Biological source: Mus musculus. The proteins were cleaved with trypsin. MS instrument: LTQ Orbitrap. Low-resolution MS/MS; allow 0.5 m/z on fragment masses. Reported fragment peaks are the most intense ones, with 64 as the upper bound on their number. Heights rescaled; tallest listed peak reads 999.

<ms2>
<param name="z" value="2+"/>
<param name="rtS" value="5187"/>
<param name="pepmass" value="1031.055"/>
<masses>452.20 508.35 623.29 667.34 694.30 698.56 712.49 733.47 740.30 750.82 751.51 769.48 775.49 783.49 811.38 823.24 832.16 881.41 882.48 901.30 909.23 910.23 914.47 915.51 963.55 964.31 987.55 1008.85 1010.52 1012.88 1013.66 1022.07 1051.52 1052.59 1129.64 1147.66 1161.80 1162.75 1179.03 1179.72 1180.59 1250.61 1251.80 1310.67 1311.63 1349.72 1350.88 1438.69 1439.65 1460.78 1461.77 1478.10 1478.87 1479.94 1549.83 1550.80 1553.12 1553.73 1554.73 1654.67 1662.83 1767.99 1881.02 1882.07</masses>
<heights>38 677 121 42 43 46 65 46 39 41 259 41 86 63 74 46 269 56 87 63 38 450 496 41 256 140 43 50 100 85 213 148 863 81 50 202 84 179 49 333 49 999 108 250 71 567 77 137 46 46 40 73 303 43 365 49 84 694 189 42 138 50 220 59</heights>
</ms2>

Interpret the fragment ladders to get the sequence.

The precursor has m/z 1031.055 and charge 2+, which gives a neutral mass of 2060.095 Da.

y ladder as read from the C-terminus, with water plus a proton (19.018) as the base:
y 508.35: +489.33 = an unread stretch
y 623.29: +114.94 = D
y 751.51: +128.22 = K/Q
y 914.47: +162.96 = Y
y 1051.52: +137.05 = H
y 1179.72: +128.20 = K/Q
y 1250.61: +70.89 = A
y 1349.72: +99.11 = V
y 1478.87: +129.15 = E
y 1549.83: +70.96 = A
y 1662.83: +113.00 = L/I
Difference between MH+ and the last y ion: 398.27 = an unread stretch

The b-ion series, read from the N-terminus, with a start of 1.007 (one proton):
b 712.49: +711.48 = an unread stretch
b 811.38: +98.89 = V
b 882.48: +71.10 = A
b 1010.52: +128.04 = K/Q
b 1147.66: +137.14 = H
b 1310.67: +163.01 = Y
b 1438.69: +128.02 = K/Q
b 1553.73: +115.04 = D
b 1654.67: +100.94 = T
b 1767.99: +113.32 = L/I
b 1881.02: +113.03 = L/I
Last b -> MH+ - H2O (whole peptide): 162.07 = an unread stretch

These steps get as far as [398.27 Da]LAEVA(K/Q)HY(K/Q)DTLL[162.07 Da], leaving the gaps open. Leu and Ile weigh the same, so both are written L.

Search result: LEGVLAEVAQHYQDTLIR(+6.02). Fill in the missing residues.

LEGV weighs 398.217, for the gap of 398.27.
R(+6.02) weighs 162.121, for the gap of 162.07.
The whole peptide comes to 2060.100 Da, against 2060.095 measured.

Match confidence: 99%
Assignments:
508.35 y4
623.29 y5
694.30 b7-H2O
712.49 b7
733.47 y6-H2O
751.51 y6
775.49 y13^2
783.49 a8
811.38 b8
832.16 y14^2
881.41 y15^2
882.48 b9
910.23 y16^2
914.47 y7
915.51 y7 iso1
1010.52 b10
1022.07 prec-H2O^2
1051.52 y8
1052.59 y8 iso1
1129.64 b11-H2O
1147.66 b11
1179.72 y9
1180.59 y9 iso1
1250.61 y10
1251.80 y10 iso1
1310.67 b12
1311.63 b12 iso1
1349.72 y11
1350.88 y11 iso1
1438.69 b13
1439.65 b13 iso1
1460.78 y12-H2O
1478.87 y12
1479.94 y12 iso1
1549.83 y13
1550.80 y13 iso1
1553.73 b14
1554.73 b14 iso1
1654.67 b15
1662.83 y14
1767.99 b16
1881.02 b17
1882.07 b17 iso1